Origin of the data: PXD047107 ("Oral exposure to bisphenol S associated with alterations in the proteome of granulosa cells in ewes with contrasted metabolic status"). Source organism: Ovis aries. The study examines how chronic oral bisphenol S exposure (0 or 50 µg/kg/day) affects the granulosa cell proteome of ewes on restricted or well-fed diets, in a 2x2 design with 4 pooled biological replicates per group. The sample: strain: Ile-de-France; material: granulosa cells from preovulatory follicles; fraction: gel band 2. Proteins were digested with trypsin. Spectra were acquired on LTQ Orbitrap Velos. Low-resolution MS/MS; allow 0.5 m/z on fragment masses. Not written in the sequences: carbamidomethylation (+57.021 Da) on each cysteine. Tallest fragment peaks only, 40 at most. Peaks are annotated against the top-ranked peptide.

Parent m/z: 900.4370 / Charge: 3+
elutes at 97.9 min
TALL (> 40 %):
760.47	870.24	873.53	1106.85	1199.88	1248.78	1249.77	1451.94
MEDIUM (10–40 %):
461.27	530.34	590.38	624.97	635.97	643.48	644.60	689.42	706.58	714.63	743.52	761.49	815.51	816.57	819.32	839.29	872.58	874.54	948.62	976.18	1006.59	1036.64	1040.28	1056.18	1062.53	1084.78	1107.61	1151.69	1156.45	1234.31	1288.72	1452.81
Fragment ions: none
Candidate peptides: no peptide assigned